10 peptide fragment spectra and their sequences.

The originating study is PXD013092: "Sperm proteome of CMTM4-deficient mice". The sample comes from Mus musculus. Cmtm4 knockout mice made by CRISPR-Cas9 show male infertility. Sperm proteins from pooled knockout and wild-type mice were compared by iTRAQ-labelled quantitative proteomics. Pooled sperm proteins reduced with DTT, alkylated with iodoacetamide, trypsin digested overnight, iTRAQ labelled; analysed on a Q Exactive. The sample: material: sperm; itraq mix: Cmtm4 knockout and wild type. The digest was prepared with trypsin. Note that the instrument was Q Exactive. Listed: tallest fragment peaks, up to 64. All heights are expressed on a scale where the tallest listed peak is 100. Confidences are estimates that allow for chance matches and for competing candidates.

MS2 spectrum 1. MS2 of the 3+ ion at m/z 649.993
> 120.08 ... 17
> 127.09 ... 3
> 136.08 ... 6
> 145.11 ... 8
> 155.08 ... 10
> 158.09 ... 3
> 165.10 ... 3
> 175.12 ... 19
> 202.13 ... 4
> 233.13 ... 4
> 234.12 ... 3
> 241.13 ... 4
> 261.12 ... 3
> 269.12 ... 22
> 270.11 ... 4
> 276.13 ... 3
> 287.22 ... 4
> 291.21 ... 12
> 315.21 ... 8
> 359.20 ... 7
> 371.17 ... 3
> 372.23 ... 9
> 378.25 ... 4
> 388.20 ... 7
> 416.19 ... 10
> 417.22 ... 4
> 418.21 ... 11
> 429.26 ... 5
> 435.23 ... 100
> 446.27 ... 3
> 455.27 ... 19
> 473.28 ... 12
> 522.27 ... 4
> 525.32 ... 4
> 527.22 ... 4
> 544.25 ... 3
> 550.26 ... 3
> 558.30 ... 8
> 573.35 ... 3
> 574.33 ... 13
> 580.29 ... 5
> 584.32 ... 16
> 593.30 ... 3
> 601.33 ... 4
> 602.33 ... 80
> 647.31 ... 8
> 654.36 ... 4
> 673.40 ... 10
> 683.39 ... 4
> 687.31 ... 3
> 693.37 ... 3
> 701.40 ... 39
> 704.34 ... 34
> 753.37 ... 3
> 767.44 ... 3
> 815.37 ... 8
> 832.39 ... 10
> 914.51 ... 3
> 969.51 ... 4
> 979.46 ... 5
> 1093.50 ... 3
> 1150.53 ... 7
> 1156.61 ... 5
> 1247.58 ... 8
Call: (itraq4)-GLGTEVPGNFQGPDPYR
Match probability: 99%
Protein: Transmembrane protein 205 (Tmem205, Q91XE8)
Ions assigned: 120.08 is imm(F), 127.09 is internal PG-CO, 136.08 is imm(Y), 145.11 is tag ion, 155.08 is internal PG, 158.09 is y1-NH3, 175.12 is y1, 202.13 is b1, 233.13 is internal PY-CO, 261.12 is internal PY, 269.12 is internal PGN, 270.11 is internal GPD, 276.13 is internal FQ, 287.22 is a2, 315.21 is b2, 372.23 is b3, 416.19 is internal PGNF, 417.22 is y3-H2O, 418.21 is y3-NH3, 435.23 is y3, 455.27 is b4-H2O, 473.28 is b4, 544.25 is internal PGNFQ, 550.26 is y4, 574.33 is a5, 584.32 is b5-H2O, 602.33 is b5, 647.31 is y5, 673.40 is a6, 683.39 is b6-H2O, 687.31 is y6-NH3, 701.40 is b6, 704.34 is y6, 815.37 is y7-NH3, 832.39 is y7, 969.51 is b9, 979.46 is y8, 1093.50 is y9, 1150.53 is y10, 1247.58 is y11

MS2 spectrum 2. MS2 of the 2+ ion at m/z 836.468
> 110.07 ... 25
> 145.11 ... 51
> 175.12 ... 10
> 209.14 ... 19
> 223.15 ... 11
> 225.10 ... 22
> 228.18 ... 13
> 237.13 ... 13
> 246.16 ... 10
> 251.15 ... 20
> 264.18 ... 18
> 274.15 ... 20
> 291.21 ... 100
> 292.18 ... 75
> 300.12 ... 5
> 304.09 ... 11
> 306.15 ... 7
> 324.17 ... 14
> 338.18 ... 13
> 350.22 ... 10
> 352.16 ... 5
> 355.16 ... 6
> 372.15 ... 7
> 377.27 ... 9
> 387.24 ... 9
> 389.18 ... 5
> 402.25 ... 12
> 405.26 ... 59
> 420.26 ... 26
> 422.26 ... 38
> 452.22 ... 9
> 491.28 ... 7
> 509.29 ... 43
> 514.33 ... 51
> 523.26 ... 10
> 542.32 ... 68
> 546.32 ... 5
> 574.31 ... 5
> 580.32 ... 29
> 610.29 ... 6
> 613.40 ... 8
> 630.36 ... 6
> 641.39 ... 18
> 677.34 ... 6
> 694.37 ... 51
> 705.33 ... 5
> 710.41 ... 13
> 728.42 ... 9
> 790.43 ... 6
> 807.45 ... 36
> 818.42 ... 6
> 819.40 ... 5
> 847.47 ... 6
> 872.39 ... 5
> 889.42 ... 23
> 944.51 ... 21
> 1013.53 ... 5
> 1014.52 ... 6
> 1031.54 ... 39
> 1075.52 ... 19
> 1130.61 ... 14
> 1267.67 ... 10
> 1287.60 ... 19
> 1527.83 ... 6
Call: (itraq4)-FIHVSHLNASMK(itraq4)
Match probability: 99%
Protein: NADH dehydrogenase [ubiquinone] 1 alpha subcomplex subunit 9, mitochondrial (Ndufa9, Q9DC69)
Ions assigned: 110.07 is imm(H), 145.11 is tag ion, 209.14 is internal HV-CO, 223.15 is internal IH-CO, 225.10 is internal SH, 237.13 is internal HV, 251.15 is internal IH, 264.18 is a1, 291.21 is y1, 292.18 is b1, 306.15 is internal HVS-H2O, 324.17 is internal HVS, 338.18 is internal SHL, 350.22 is internal IHV, 377.27 is a2, 405.26 is b2, 422.26 is y2, 452.22 is internal SHLN, 491.28 is y3-H2O, 509.29 is y3, 514.33 is a3, 542.32 is b3, 580.32 is y4, 613.40 is a4, 641.39 is b4, 677.34 is y5-NH3, 694.37 is y5, 710.41 is b5-H2O, 728.42 is b5, 790.43 is y6-NH3, 807.45 is y6, 847.47 is b6-H2O, 944.51 is y7, 1013.53 is y8-H2O, 1014.52 is y8-NH3, 1031.54 is y8, 1130.61 is y9, 1267.67 is y10

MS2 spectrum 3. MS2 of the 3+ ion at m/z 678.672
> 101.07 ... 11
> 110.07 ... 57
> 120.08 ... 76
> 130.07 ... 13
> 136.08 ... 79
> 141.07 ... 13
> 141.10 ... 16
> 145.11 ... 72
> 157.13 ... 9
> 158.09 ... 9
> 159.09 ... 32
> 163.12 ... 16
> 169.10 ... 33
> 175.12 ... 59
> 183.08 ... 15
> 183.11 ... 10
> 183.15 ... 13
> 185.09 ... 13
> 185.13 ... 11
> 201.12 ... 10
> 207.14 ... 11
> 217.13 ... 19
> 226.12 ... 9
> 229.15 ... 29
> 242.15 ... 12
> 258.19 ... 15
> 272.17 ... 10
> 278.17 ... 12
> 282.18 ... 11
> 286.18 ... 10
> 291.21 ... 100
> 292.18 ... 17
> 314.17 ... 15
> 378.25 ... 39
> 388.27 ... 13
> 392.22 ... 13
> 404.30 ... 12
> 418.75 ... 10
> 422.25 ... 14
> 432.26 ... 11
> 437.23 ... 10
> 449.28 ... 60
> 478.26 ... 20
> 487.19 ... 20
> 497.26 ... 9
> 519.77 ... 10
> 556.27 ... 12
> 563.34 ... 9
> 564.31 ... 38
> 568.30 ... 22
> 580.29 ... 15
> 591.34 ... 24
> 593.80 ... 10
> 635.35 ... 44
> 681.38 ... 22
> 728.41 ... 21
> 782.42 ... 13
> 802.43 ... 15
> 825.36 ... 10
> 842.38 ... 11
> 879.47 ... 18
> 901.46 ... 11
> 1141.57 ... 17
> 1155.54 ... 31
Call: (ac)-SAIQNLHSFDPFADASK(itraq4)
Match probability: 99%
Protein: Eukaryotic translation initiation factor 1 (Eif1, P48024)
Ions assigned: 101.07 is imm(Q), 110.07 is imm(H), 120.08 is imm(F), 145.11 is tag ion, 183.08 is b2-H2O, 286.18 is a3, 291.21 is y1, 314.17 is b3, 378.25 is y2, 432.26 is y3-NH3, 449.28 is y3, 487.19 is internal HSFD, 556.27 is b5, 564.31 is y4, 635.35 is y5, 782.42 is y6, 879.47 is y7, 1141.57 is y9, 1155.54 is b10

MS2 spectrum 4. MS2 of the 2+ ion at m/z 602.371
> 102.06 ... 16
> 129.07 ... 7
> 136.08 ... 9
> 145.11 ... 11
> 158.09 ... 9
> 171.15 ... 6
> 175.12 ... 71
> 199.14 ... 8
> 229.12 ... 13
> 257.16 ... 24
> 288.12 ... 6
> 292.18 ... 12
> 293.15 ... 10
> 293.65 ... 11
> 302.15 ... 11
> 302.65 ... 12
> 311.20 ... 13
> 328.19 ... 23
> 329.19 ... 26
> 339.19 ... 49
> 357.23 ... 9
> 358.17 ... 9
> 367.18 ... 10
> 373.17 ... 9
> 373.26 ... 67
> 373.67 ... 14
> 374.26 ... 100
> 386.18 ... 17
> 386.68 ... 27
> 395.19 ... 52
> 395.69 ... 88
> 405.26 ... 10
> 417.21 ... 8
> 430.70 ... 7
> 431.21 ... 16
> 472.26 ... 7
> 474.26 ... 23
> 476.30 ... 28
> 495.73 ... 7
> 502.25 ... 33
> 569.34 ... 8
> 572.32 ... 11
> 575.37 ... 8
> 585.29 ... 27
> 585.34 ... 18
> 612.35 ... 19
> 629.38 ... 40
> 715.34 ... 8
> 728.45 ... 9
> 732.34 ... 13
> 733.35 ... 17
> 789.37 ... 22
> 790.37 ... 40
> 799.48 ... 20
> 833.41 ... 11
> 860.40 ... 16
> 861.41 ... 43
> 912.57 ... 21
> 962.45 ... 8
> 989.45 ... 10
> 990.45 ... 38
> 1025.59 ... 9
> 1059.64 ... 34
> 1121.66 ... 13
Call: (itraq4)-FLAVPPFLR
Match probability: 99%
Protein: RNA polymerase I subunit H (Polr1has, Q8R0E5)
Ions assigned: 145.11 is tag ion, 158.09 is y1-NH3, 175.12 is y1, 292.18 is b1, 405.26 is b2, 476.30 is b3, 575.37 is b4, 612.35 is y5-NH3, 629.38 is y5, 728.45 is y6, 799.48 is y7, 912.57 is y8

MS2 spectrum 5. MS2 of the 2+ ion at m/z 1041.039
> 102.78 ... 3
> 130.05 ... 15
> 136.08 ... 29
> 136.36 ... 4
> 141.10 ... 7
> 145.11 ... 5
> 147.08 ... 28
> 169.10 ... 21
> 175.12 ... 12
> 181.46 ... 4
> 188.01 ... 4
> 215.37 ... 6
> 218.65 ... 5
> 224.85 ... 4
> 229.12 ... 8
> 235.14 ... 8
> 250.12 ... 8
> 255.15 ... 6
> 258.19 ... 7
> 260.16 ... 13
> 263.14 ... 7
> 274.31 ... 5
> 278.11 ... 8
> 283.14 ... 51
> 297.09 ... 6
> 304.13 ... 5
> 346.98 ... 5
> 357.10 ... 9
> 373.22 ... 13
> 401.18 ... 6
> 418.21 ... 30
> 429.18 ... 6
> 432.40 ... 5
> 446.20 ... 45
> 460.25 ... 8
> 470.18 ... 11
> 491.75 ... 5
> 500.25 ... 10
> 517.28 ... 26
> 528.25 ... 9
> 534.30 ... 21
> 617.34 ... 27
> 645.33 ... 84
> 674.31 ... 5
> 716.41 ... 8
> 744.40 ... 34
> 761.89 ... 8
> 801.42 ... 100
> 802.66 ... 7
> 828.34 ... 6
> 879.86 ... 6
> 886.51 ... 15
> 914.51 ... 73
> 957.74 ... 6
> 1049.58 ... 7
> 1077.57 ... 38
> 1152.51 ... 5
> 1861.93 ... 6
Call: (itraq4)-LDSGQVGLYPANYVEAIQ
Match probability: 99%
Protein: Protein kinase C and casein kinase substrate in neurons protein 2 (Pacsin2, Q9WVE8)
Ions assigned: 130.05 is y1-NH3, 136.08 is imm(Y), 141.10 is internal PA-CO, 145.11 is tag ion, 147.08 is y1, 169.10 is internal PA, 229.12 is internal VE, 235.14 is internal YV-CO, 250.12 is internal NY-CO, 258.19 is b1, 260.16 is y2, 263.14 is internal YV, 278.11 is internal NY, 283.14 is internal PAN, 373.22 is b2, 446.20 is internal YPAN, 460.25 is b3, 517.28 is b4, 617.34 is a5, 645.33 is b5, 674.31 is internal PANYVE, 716.41 is a6, 744.40 is b6, 801.42 is b7, 886.51 is a8, 914.51 is b8, 1049.58 is a9, 1077.57 is b9

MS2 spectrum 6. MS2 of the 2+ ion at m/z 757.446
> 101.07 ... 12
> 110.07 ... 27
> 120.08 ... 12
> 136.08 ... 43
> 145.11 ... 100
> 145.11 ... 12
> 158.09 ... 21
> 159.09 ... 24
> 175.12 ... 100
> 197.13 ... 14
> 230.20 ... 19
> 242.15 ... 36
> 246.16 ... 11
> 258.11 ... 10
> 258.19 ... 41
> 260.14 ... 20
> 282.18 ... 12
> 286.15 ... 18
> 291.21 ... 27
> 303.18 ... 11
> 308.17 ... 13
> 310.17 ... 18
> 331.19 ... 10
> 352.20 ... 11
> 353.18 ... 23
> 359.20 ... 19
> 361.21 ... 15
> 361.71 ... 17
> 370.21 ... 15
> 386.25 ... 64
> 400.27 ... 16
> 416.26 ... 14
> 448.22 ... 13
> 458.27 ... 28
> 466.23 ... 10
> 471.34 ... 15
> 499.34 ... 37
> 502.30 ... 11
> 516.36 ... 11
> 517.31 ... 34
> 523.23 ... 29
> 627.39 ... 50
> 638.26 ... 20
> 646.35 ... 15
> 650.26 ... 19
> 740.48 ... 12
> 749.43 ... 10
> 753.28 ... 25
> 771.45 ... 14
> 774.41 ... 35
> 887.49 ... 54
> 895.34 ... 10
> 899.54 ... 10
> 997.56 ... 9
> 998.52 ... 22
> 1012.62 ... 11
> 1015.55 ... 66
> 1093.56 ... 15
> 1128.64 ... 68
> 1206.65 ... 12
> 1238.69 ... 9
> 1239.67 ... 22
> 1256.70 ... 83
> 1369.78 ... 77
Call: (itraq4)-IQLQIQETLQR
Match probability: 99%
Protein: Nuclear pore complex protein Nup155 (Nup155, Q99P88)
Ions assigned: 101.07 is imm(Q), 145.11 is tag ion, 158.09 is y1-NH3, 175.12 is y1, 230.20 is a1, 242.15 is internal QL, 258.11 is internal QE, 258.19 is b1, 286.15 is y2-NH3, 303.18 is y2, 370.21 is internal QLQ, 386.25 is b2, 416.26 is y3, 471.34 is a3, 499.34 is b3, 517.31 is y4, 627.39 is b4, 646.35 is y5, 740.48 is b5, 774.41 is y6, 887.49 is y7, 998.52 is y8-NH3, 1015.55 is y8, 1128.64 is y9, 1238.69 is y10-H2O, 1239.67 is y10-NH3, 1256.70 is y10

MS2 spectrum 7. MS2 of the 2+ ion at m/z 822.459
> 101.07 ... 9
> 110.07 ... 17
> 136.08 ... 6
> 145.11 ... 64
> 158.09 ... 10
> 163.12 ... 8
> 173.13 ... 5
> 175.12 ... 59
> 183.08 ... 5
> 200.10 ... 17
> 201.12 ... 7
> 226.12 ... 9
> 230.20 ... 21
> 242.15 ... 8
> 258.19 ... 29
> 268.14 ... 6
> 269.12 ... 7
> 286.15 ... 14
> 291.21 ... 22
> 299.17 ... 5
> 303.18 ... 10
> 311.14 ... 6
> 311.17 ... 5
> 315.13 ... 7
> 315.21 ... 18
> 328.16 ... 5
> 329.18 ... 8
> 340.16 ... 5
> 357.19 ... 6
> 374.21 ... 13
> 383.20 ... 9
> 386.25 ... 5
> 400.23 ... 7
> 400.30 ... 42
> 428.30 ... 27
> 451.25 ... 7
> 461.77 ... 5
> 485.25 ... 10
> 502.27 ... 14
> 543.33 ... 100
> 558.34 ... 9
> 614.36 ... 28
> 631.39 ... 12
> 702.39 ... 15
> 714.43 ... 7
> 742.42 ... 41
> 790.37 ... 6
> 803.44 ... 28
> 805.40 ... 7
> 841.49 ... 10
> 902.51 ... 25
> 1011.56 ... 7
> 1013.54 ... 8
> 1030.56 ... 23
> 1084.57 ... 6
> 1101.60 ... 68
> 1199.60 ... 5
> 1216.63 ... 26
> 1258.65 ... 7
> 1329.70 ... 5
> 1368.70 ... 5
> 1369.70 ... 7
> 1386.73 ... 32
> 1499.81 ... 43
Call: (itraq4)-LGLDAQVTSIQAQR
Match probability: 99%
Protein: Cilia- and flagella-associated protein 53 (Cfap53, Q9D439)
Ions assigned: 101.07 is imm(Q), 145.11 is tag ion, 158.09 is y1-NH3, 173.13 is internal VT-CO, 175.12 is y1, 200.10 is internal AQ, 201.12 is internal VT, 230.20 is a1, 242.15 is internal IQ, 258.19 is b1, 286.15 is y2-NH3, 299.17 is internal AQV, 303.18 is y2, 311.17 is internal QVT-H2O, 315.13 is internal DAQ, 315.21 is b2, 328.16 is internal QAQ, 329.18 is internal QVT, 357.19 is y3-NH3, 374.21 is y3, 400.30 is a3, 428.30 is b3, 485.25 is y4-NH3, 502.27 is y4, 543.33 is b4, 614.36 is b5, 702.39 is y6, 714.43 is a6, 742.42 is b6, 803.44 is y7, 841.49 is b7, 902.51 is y8, 1011.56 is b9-H2O, 1013.54 is y9-NH3, 1030.56 is y9, 1084.57 is y10-NH3, 1101.60 is y10, 1199.60 is y11-NH3, 1216.63 is y11, 1329.70 is y12, 1369.70 is y13-NH3, 1386.73 is y13

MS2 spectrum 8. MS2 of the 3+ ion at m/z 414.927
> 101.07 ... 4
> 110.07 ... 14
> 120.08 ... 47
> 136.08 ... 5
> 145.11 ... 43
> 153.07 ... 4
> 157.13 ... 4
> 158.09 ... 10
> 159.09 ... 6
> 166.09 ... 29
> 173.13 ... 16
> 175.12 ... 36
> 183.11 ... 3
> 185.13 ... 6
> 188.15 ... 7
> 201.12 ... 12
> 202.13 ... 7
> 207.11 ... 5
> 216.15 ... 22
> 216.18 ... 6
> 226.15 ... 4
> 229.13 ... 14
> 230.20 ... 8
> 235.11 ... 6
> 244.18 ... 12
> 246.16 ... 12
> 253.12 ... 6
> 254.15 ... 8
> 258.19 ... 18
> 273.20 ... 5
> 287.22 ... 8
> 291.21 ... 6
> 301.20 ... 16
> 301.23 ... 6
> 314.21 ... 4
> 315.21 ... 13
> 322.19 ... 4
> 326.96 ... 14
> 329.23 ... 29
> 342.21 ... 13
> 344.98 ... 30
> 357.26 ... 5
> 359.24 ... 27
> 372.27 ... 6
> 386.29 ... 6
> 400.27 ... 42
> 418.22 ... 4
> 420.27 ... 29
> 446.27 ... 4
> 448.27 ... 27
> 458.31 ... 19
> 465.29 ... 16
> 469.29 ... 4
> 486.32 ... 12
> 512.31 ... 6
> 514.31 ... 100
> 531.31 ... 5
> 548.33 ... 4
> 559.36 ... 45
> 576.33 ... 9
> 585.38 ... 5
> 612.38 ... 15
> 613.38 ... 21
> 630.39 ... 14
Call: (itraq4)-ALANVATVLAR
Match probability: 99%
Protein: Nicastrin (Ncstn, P57716)
Ions assigned: 145.11 is tag ion, 157.13 is internal LA-CO, 158.09 is y1-NH3, 173.13 is internal TV-CO, 175.12 is y1, 183.11 is internal TV-H2O, 185.13 is internal LA, 188.15 is a1, 201.12 is internal TV, 216.15 is b1, 229.13 is y2-NH3, 246.16 is y2, 301.23 is a2, 314.21 is internal TVL, 329.23 is b2, 342.21 is y3-NH3, 359.24 is y3, 372.27 is a3, 400.27 is b3, 458.31 is y4, 486.32 is a4, 514.31 is b4, 559.36 is y5, 585.38 is a5, 612.38 is y6-H2O, 613.38 is b5, 630.39 is y6

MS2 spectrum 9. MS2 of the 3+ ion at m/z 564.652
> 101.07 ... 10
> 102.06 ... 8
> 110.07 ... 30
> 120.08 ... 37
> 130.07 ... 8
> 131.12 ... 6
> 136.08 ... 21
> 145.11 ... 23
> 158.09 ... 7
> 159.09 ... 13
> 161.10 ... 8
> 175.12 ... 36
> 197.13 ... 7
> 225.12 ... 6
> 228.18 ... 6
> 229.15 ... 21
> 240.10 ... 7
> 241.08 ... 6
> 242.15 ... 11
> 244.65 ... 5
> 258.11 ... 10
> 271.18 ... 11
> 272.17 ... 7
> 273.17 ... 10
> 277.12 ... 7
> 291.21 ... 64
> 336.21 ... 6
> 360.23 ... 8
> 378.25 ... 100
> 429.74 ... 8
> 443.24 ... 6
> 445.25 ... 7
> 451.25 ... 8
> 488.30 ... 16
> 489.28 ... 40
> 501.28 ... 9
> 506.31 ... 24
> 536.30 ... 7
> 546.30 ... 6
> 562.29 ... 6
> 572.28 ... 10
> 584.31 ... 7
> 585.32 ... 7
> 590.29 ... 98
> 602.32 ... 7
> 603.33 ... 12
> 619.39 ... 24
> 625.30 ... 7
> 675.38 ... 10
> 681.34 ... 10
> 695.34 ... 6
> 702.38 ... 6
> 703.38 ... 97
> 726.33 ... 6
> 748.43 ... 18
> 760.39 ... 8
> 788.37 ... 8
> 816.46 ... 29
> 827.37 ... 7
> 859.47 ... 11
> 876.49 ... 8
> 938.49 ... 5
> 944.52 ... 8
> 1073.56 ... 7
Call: (itraq4)-QSTEILQELQSK(itraq4)
Match probability: 99%
Protein: Endophilin-A3 (Sh3gl3, Q62421)
Ions assigned: 101.07 is imm(Q), 102.06 is imm(E), 145.11 is tag ion, 240.10 is internal QE-H2O, 242.15 is internal LQ, 244.65 is y3-H2O++, 258.11 is internal QE, 273.17 is b1, 291.21 is y1, 360.23 is y2-H2O, 378.25 is y2, 429.74 is y6-H2O++, 443.24 is b3-H2O, 488.30 is y3-H2O, 489.28 is y3-NH3, 506.31 is y3, 562.29 is a4, 572.28 is b4-H2O, 590.29 is b4, 619.39 is y4, 675.38 is a5, 703.38 is b5, 748.43 is y5, 816.46 is b6, 859.47 is y6-NH3, 876.49 is y6, 944.52 is b7, 1073.56 is b8

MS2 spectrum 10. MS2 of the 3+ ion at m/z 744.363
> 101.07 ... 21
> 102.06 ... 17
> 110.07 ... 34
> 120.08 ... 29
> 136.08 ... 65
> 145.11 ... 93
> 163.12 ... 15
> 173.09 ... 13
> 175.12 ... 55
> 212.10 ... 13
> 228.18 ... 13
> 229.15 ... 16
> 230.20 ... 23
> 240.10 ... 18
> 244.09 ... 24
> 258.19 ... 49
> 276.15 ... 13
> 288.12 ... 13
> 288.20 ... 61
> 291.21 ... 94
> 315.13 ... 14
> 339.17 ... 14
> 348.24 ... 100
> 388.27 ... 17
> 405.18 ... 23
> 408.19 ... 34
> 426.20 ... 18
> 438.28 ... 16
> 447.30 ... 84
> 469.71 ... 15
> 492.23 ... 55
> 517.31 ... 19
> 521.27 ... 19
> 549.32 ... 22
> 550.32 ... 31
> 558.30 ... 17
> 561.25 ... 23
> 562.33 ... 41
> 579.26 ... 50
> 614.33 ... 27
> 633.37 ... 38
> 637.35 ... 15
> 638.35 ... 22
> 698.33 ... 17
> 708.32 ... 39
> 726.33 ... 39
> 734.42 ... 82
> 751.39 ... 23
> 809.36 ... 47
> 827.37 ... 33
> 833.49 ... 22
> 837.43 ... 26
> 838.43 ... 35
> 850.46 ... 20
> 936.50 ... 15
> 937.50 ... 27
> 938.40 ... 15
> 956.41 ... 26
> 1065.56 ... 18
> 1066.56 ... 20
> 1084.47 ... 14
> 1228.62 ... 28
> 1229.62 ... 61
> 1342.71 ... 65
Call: (itraq4)-MTDSFTEQADQVTADVGK(itraq4)
Match probability: 99%
Protein: Dihydropteridine reductase (Qdpr, Q8BVI4)
Ions assigned: 101.07 is imm(Q), 102.06 is imm(E), 120.08 is imm(F), 145.11 is tag ion, 173.09 is internal TA, 244.09 is internal DQ, 276.15 is b1, 288.12 is internal TAD, 291.21 is y1, 315.13 is internal QAD, 348.24 is y2, 447.30 is y3, 492.23 is b3, 561.25 is b4-H2O, 562.33 is y4, 579.26 is b4, 633.37 is y5, 698.33 is a5, 708.32 is b5-H2O, 726.33 is b5, 734.42 is y6, 809.36 is b6-H2O, 827.37 is b6, 833.49 is y7, 938.40 is b7-H2O, 956.41 is b7, 1084.47 is b8